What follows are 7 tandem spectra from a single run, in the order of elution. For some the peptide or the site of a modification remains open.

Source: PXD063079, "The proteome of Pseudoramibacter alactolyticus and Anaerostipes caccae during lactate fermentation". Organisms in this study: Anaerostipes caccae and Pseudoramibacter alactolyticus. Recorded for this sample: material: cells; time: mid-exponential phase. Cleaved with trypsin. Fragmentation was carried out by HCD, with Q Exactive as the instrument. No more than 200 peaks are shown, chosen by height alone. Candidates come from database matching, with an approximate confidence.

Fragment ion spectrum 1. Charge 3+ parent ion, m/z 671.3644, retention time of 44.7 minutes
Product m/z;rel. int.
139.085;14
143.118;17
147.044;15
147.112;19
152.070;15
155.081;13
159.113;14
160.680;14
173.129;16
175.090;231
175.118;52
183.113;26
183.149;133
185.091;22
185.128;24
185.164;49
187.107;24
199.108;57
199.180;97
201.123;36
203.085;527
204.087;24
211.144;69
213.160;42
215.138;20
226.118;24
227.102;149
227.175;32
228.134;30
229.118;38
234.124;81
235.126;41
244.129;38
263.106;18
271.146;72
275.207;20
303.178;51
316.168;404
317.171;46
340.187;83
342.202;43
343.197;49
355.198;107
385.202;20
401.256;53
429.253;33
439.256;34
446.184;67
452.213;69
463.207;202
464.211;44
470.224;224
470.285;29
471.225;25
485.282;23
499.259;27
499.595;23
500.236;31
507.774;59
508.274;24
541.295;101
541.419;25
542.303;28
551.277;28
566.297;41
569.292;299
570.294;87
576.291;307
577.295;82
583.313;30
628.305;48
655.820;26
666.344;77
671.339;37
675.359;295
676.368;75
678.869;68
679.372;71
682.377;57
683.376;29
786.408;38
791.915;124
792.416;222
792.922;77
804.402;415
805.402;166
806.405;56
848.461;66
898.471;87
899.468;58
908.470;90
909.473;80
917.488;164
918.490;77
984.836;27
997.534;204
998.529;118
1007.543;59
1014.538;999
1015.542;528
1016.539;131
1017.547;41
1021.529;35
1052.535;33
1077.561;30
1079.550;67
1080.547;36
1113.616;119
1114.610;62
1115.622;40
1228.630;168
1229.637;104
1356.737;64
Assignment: AMIIPEKDVPLEVIC[Carbamidomethyl]QR picked at isotope +1 99%
Molecular formula: C88H151N23O26S2
Cleavages seen: 14 of 16
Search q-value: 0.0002
Precursor neutral mass: 2011.071 Da (M+1 peak)
Marked peaks:
175.09,a2
175.12,y1
183.15,int(IP-CO)
185.16,int(VI-CO)
199.11,int(PE-CO)
199.18,int(II-CO)
201.12,int(EV-CO)
203.09,b2
204.09,b2 isotope
211.14,int(IP)
213.16,int(VI)
227.10,int(PE)
227.18,int(II)
229.12,int(EV)
244.13,int(KD)
303.18,y2
316.17,b3
317.17,b3 isotope
340.19,int(IPE)
342.20,int(LEV)
343.20,int(KDV)
355.20,int(PEK)
401.26,a4
429.25,b4
439.26,int(VPLE)
446.18,y3-NH3
463.21,y3
464.21,y3 isotope
470.22,int(PEKD)
471.23,int(PEKD) isotope
499.26,y8-NH3++
507.77,y8++
508.27,y8++ isotope
569.29,int(PEKDV)
570.29,int(PEKDV) isotope
576.29,y4
577.30,y4 isotope
666.34,int(PEKDVP)
675.36,y5
676.37,y5 isotope
678.87,y11++
679.37,y11++ isotope
791.92,y13++
792.42,y13++ isotope
792.92,y13++ 2nd isotope
804.40,y6
805.40,y6 isotope
806.41,y6 2nd isotope
848.46,y14++
898.47,b8
899.47,b8 isotope
917.49,y7
918.49,y7 isotope
997.53,b9
998.53,b9 isotope
1014.54,y8
1015.54,y8 isotope
1016.54,y8 2nd isotope
1017.55,y8 3rd isotope
1077.56,b10-NH3
1113.62,y9
1114.61,y9 isotope
1115.62,y9 2nd isotope
1228.63,y10
1229.64,y10 isotope
1356.74,y11

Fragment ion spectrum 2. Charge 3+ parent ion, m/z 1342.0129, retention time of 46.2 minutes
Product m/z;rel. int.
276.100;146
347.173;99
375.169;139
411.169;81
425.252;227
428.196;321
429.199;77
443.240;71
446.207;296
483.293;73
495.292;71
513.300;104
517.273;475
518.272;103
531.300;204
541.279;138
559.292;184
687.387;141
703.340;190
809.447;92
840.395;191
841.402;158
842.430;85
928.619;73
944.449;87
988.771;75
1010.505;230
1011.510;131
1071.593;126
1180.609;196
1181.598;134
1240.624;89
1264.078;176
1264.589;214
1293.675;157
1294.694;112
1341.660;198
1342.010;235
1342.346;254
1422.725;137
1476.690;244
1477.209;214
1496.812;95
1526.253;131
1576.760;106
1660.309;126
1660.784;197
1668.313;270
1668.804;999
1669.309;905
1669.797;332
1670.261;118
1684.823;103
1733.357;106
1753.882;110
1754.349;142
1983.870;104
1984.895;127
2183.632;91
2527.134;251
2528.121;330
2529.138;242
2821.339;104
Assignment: SMGVALKPSTVPAAGKPGFELGEDEMELGIGIHGEPGTSR picked at isotope +2 90%
Molecular formula: C174H281N47O58S2
Cleavages seen: 15 of 39
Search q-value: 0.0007
Precursor neutral mass: 4023.017 Da (M+2 peak)
Marked peaks:
276.10,b3
347.17,a4
375.17,b4
425.25,int(PAAGK)
428.20,b5-H2O
429.20,int(ELGE)
446.21,b5
517.27,y5
518.27,y5 isotope
541.28,b6-H2O
559.29,b6
687.39,b7
703.34,y7
840.40,y8
841.40,y8 isotope
1010.51,y10
1011.51,y10 isotope
1071.59,b11
1180.61,y12
1264.08,y24++
1264.59,y24++ isotope
1293.68,y13
1422.73,y14
1526.25,b31-H2O++
1660.31,b33++
1668.31,y33++
1668.80,y33++ isotope
1669.31,y33++ 2nd isotope
1669.80,y33++ 3rd isotope
1983.87,y19
2527.13,y24
2528.12,y24 isotope
2529.14,y24 2nd isotope

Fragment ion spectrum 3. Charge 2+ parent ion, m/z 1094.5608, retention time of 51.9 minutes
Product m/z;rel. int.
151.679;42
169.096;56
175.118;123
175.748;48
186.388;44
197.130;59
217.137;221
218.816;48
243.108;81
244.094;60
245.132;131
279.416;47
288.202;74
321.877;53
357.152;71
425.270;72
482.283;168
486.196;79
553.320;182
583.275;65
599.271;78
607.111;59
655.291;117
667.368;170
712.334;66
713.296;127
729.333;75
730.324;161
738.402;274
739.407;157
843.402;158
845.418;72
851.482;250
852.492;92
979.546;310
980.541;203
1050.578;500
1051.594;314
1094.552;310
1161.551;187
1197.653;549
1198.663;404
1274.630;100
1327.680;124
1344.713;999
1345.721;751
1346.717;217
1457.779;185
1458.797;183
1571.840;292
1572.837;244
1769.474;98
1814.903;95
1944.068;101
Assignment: MIEGGQNIFFAQLANAGHIR picked at isotope +1 99%
Molecular formula: C97H151N29O27S
Cleavages seen: 15 of 19
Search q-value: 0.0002
Precursor neutral mass: 2187.107 Da (M+1 peak)
Marked peaks:
175.12,y1
217.14,a2
243.11,int(QN)
244.09,int(EGG)
245.13,b2
288.20,y2
357.15,int(GGQN)
425.27,y3
482.28,y4
553.32,y5
667.37,y6
713.30,b7-NH3
730.32,b7
738.40,y7
739.41,y7 isotope
843.40,b8
851.48,y8
852.49,y8 isotope
979.55,y9
980.54,y9 isotope
1050.58,y10
1197.65,y11
1198.66,y11 isotope
1327.68,y12-NH3
1344.71,y12
1345.72,y12 isotope
1346.72,y12 2nd isotope
1457.78,y13
1571.84,y14
1572.84,y14 isotope

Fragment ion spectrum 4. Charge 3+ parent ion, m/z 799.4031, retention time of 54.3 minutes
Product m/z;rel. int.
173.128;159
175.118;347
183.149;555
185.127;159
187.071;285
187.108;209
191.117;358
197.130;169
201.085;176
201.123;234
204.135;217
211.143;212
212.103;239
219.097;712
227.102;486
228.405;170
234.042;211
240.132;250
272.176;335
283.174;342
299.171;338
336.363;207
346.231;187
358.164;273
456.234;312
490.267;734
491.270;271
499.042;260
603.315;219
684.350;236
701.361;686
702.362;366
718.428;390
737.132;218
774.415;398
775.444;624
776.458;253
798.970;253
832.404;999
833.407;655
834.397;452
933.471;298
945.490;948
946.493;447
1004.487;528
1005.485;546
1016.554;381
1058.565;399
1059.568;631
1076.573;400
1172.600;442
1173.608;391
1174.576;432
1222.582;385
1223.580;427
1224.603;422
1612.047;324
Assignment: KVFDPNMILNPGKVC[Carbamidomethyl]FSLDAE picked at isotope +2 90%
Molecular formula: C107H168N26O32S2
Cleavages seen: 7 of 20
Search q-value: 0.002
Precursor neutral mass: 2395.187 Da (M+2 peak)
Marked peaks:
201.09,y2-H2O
211.14,b2-NH3
219.10,y2
283.17,int(PGK)
490.27,b4
491.27,b4 isotope
701.36,b6
702.36,b6 isotope
832.40,b7
833.41,b7 isotope
945.49,b8
946.49,b8 isotope
1058.57,b9
1059.57,b9 isotope
1172.60,b10
1173.61,b10 isotope
1222.58,y11
1223.58,y11 isotope

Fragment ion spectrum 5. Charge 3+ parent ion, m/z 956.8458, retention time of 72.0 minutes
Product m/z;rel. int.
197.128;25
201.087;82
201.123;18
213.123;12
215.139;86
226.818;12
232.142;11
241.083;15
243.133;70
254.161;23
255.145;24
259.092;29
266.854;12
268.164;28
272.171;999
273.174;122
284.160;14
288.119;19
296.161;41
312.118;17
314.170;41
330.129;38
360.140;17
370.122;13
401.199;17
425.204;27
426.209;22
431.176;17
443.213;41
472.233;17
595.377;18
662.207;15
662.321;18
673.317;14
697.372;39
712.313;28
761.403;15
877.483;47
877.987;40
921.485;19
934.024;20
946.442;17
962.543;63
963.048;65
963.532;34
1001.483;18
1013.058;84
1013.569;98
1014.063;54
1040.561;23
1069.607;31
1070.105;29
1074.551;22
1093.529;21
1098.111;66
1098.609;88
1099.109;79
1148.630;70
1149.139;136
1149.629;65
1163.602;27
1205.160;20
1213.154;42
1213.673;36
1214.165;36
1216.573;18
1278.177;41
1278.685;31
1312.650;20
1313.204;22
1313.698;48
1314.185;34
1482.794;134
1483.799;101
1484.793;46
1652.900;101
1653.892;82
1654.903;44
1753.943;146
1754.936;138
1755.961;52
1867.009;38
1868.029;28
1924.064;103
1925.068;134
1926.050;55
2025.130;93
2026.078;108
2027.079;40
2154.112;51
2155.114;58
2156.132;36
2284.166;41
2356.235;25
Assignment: ELAEETGLTGLPLTLIGVFSEPGRDPR picked at isotope +1 90%
Molecular formula: C127H207N33O42
Cleavages seen: 12 of 26
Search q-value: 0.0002
Precursor neutral mass: 2867.516 Da (M+1 peak)
Marked peaks:
201.09,int(AE)
215.14,a2
241.08,int(EE-H2O)
243.13,b2
254.16,y2-H2O
255.15,y2-NH3
259.09,int(EE)
268.16,int(GLP)
272.17,y2
273.17,y2 isotope
288.12,int(ETG)
296.16,b3-H2O
312.12,int(AEE-H2O)
314.17,b3
330.13,int(AEE)
360.14,int(EET)
425.20,b4-H2O
426.21,int(PGRD)
431.18,int(AEET)
443.21,b4
595.38,int(PLTLIG)
697.37,y6
712.31,b7-H2O
877.48,y16++
877.99,y16++ isotope
934.02,y17++
962.54,y18++
963.05,y18++ isotope
1001.48,b10
1013.06,y19++
1069.61,y20++
1070.11,y20++ isotope
1098.11,y21++
1098.61,y21++ isotope
1099.11,y21++ 2nd isotope
1148.63,y22++
1149.14,y22++ isotope
1213.15,y23++
1312.65,y12-NH3
1313.20,y25++
1313.70,y25++ isotope
1753.94,y16
1754.94,y16 isotope
1924.06,y18
1925.07,y18 isotope
2025.13,y19

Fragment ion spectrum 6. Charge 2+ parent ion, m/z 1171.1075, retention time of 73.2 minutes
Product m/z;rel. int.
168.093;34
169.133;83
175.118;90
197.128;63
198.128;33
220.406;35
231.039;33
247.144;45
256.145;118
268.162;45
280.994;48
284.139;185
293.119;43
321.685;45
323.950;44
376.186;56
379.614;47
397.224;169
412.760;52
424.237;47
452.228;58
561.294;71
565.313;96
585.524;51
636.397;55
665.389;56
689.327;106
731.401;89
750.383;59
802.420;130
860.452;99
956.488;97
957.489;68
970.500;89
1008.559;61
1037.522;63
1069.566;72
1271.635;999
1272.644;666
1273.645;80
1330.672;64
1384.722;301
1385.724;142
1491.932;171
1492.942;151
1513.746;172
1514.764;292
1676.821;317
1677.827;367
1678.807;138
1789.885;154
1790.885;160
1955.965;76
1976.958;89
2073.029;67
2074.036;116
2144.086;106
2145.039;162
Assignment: VPAPWLYELPQWEGILSADR picked at isotope +1 99%
Molecular formula: C111H162N26O30
Cleavages seen: 11 of 19
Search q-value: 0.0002
Precursor neutral mass: 2340.200 Da (M+1 peak)
Marked peaks:
169.13,a2
175.12,y1
197.13,b2
256.15,int(PW-CO)
268.16,b3
284.14,int(PW)
397.22,int(PWL)
452.23,int(PAPW)
561.29,y5
565.31,int(PAPWL)
689.33,int(PWLYE)
731.40,y7
860.45,y8
956.49,b8
957.49,b8 isotope
1069.57,b9
1271.64,y11
1272.64,y11 isotope
1273.65,y11 2nd isotope
1384.72,y12
1385.72,y12 isotope
1513.75,y13
1676.82,y14
1677.83,y14 isotope
1789.89,y15
1790.89,y15 isotope
2073.03,y17
2074.04,y17 isotope
2144.09,y18

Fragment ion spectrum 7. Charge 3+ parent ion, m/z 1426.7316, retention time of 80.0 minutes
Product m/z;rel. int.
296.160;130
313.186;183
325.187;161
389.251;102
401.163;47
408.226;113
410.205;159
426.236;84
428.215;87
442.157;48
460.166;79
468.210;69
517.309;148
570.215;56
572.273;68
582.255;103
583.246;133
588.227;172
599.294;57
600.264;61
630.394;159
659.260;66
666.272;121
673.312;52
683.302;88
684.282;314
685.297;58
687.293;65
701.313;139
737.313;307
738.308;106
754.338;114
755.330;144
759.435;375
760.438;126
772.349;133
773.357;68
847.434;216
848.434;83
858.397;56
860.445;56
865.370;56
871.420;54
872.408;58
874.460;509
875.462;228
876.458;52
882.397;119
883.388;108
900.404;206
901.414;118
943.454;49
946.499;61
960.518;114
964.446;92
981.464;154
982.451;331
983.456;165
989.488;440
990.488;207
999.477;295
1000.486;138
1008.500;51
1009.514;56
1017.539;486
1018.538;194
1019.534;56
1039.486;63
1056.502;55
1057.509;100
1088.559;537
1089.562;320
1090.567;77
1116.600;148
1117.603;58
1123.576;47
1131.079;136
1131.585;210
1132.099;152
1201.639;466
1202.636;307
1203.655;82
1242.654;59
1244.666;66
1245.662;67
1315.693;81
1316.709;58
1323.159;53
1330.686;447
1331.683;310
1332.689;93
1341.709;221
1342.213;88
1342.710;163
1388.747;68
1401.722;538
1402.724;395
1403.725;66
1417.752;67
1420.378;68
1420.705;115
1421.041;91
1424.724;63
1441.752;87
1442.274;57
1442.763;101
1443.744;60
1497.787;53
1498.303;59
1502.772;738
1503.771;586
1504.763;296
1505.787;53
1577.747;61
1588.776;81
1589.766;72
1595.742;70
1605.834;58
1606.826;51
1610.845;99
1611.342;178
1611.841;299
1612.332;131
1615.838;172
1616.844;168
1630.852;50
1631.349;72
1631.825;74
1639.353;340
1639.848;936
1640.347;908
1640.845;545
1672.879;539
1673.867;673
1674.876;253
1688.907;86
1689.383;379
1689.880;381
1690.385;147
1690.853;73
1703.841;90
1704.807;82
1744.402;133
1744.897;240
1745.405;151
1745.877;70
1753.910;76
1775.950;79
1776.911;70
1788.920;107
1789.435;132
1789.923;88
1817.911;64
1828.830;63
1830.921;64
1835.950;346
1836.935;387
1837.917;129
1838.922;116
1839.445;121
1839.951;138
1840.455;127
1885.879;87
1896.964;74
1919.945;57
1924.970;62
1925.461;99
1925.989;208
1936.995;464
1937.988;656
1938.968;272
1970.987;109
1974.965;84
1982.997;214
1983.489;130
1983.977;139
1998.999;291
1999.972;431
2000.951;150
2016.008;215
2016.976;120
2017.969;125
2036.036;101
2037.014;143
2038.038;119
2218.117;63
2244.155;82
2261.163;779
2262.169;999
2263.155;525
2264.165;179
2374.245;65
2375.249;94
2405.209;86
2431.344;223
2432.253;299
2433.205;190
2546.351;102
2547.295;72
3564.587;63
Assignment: QAIDGDTAQVGPELAEHLGLPQ[Deamidated]VTYGLTAEIVDDEIQITR picked at isotope +1 80%; else QAIDGDTAQVGPELAEHLGLPQVTYGLTAEIVDDEIQITR picked at isotope +2 10%
Either deamidation, or the instrument picked a heavier isotope.
Precursor neutral mass: 4277.173 Da (M+1 peak)
Marked peaks (first sequence):
296.16,b3-NH3
313.19,b3
389.25,y3
410.21,b4-H2O
428.22,b4
468.21,b5-NH3
517.31,y4
582.26,b6-H2O
600.26,b6
630.39,y5
673.31,a7
683.30,b7-H2O
684.28,b7-NH3
701.31,b7
754.34,b8-H2O
755.33,b8-NH3
759.44,y6
760.44,y6 isotope
772.35,b8
773.36,b8 isotope
858.40,b17-NH3++
872.41,a9
874.46,y7
875.46,y7 isotope
876.46,y7 2nd isotope
882.40,b9-H2O
883.39,b9-NH3
900.40,b9
901.41,b9 isotope
943.45,b19-NH3++
981.46,b10-H2O
982.45,b10-NH3
983.46,b10-NH3 isotope
989.49,y8
990.49,y8 isotope
999.48,b10
1000.49,b10 isotope
1008.50,b20++
1009.51,y18-H2O++
1056.50,b11
1057.51,b11 isotope
1088.56,y9
1089.56,y9 isotope
1090.57,y9 2nd isotope
1131.59,y20++
1201.64,y10
1202.64,y10 isotope
1323.16,b26-NH3++
1330.69,y11
1331.68,y11 isotope
1332.69,y11 2nd isotope
1341.71,y24++
1342.21,y24++ isotope
1342.71,y24++ 2nd isotope
1401.72,y12
1402.72,y12 isotope
1403.73,y12 2nd isotope
1420.38,precursor-H2O+++
1420.71,precursor-H2O+++ isotope
1421.04,precursor-H2O+++ 2nd isotope
1441.75,y26++
1502.77,y13
1503.77,y13 isotope
1504.76,y13 2nd isotope
1577.75,b16-H2O
1595.74,b16
1615.84,y14
1616.84,y14 isotope
1630.85,y30-H2O++
1631.35,y30-H2O++ isotope
1639.85,y30++
1640.35,y30++ isotope
1640.85,y30++ 2nd isotope
1672.88,y15
1689.38,y31++
1689.88,y31++ isotope
1690.39,y31++ 2nd isotope
1744.40,y32-H2O++
1744.90,y32-H2O++ isotope
1745.41,y32-H2O++ 2nd isotope
1788.92,y33++
1789.44,y33++ isotope
1789.92,y33++ 2nd isotope
1817.91,y16-H2O
1830.92,y34-NH3++
1835.95,y16
1885.88,b19-NH3
1896.96,y35++
1919.95,y17-NH3
1937.00,y17
1937.99,y17 isotope
1983.00,y37++
1983.49,y37++ isotope
1983.98,y37++ 2nd isotope
1999.00,b20-NH3
2016.01,b20
2036.04,y18
2244.16,y20-H2O
2432.25,y22